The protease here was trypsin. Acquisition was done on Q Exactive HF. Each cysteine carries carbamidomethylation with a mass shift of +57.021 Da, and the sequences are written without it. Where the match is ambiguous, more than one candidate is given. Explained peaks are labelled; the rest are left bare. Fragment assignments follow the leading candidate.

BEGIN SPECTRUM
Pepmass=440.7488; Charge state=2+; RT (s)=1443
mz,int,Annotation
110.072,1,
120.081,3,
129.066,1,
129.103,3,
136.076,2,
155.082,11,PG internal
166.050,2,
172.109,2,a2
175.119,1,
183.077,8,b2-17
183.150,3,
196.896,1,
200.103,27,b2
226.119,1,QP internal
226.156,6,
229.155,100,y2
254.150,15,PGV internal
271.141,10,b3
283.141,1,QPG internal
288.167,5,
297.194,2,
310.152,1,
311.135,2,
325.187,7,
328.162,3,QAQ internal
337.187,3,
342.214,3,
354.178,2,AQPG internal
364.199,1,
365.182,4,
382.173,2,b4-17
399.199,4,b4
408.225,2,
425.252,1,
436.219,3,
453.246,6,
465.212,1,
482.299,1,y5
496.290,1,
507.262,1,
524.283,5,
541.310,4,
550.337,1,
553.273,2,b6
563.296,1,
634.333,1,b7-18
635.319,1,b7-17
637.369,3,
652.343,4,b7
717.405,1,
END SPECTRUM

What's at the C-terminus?
Leucine or isoleucine, i.e. L/I.

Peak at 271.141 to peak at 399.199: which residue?
Peak-to-peak difference 128.058; matches glutamine (Q), residue mass 128.059.

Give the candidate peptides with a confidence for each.
AQAQPGVPL
Estimated confidence: almost certain, 98%
Runners-up: nothing close

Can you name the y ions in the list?
y2 and y5.

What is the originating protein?
Mucin-5B (MUC5B, Q9HC84), residues 2362 to 2370.

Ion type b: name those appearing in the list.
b2, b3, b4, b6 and b7.